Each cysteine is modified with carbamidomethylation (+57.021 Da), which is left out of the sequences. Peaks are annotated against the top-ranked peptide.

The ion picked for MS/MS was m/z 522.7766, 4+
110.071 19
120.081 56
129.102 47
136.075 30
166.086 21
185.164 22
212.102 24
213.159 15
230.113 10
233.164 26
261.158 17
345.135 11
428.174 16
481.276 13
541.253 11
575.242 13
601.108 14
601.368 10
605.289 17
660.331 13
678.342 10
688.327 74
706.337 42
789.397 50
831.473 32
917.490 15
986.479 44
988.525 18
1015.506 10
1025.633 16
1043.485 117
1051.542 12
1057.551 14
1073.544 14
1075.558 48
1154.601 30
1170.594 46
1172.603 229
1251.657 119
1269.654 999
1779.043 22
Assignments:
789.397: y7
917.490: y8
988.525: y9
1075.558: y10
1172.603: y11
1269.654: y12
261.158: b2
605.289: b5
706.337: b6
1057.551: y10-H2O
1154.601: y11-H2O
1251.657: y12-H2O
688.327: b6-H2O
233.164: a2
678.342: a6
212.102: int QT-H2O
230.113: int QT
481.276: int PPSAK
110.071: immonium H
120.081: immonium F
136.075: immonium Y
Candidate: IFSEQTIPPSAKYGGRHTV (0.99)
Modifications: none
Elemental formula: C94H146N26O28
Error: -1.3 ppm
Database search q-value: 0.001
From protein: Isocitrate dehydrogenase [NAD] subunit gamma, mitochondrial (IDH3G, P51553)
Protein's organism: Homo sapiens
Measured neutral mass: 2087.077 Da
Residues the ladder does not order: I1-F2, S3-Q5, Y13-V19

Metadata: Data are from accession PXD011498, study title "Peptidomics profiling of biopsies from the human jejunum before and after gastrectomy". The specimen is from Homo sapiens. Experimental condition: material: jejunum biopsy tissue; extract: peptides, guanidine HCl homogenate, acetonitrile precipitation, HLB solid phase extraction, reduced and alkylated. Proteolytic digestion was not part of the sample preparation. Source instrument: Q Exactive.